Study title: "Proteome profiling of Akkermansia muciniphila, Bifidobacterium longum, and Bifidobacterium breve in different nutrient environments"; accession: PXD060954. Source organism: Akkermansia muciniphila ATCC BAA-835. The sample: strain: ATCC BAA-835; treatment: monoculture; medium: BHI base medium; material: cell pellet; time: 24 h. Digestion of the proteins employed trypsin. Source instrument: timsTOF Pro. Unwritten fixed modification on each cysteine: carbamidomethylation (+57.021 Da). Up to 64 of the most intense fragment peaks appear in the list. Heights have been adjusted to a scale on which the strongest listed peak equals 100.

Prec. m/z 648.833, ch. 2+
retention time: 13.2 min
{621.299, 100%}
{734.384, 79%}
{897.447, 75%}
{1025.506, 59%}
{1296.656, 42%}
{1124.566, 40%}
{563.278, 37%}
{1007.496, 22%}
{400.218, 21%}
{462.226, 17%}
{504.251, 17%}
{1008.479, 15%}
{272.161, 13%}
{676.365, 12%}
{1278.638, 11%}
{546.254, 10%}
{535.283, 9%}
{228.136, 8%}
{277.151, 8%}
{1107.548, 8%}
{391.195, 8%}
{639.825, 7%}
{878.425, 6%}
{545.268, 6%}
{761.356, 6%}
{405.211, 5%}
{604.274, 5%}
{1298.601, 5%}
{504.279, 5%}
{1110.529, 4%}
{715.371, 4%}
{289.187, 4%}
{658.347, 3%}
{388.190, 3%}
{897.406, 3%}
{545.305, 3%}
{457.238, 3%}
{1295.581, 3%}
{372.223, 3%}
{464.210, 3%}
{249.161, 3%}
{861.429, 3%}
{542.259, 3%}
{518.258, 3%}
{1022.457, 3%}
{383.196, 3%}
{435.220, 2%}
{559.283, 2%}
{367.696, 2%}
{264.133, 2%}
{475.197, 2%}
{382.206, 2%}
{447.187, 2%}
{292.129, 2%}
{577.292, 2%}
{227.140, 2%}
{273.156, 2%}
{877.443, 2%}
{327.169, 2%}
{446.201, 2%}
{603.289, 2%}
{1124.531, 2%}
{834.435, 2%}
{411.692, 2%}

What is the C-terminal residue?
Lysine, i.e. K.

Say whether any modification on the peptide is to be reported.
No, none to report.

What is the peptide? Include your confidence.
TAVQYIGTGQMK
Reliability: confident, 99%

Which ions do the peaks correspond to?
264.133,internal QY-CO
272.161,b3+
292.129,internal QY
367.696,y7++
372.223,a4+
382.206,b4-H2O+
383.196,b4-NH3+
391.195,internal VQY
400.218,b4+
405.211,internal QYI
435.220,internal YIGT
446.201,y4-NH3+
504.251,y9-H2O++
504.279,internal VQYI
535.283,a5+
545.268,b5-H2O+
546.254,b5-NH3+
563.278,b5+
603.289,y6-H2O+
604.274,y6-NH3+
621.299,y6+
639.825,precursor-H2O++
658.347,b6-H2O+
676.365,b6+
715.371,b7-H2O+
734.384,y7+
834.435,b8+
897.447,y8+
1007.496,y9-H2O+
1008.479,y9-NH3+
1025.506,y9+
1107.548,y10-NH3+
1124.566,y10+
1296.656,precursor+

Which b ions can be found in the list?
b3, b4, b5, b6 and b8.

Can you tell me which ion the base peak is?
m/z 621.299: y6+, the last 6 residues (GTGQMK), charge 1+.

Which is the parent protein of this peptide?
Beta-ketoacyl-[acyl-carrier-protein] synthase III (fabH, B2UPJ0), residues 132 to 143.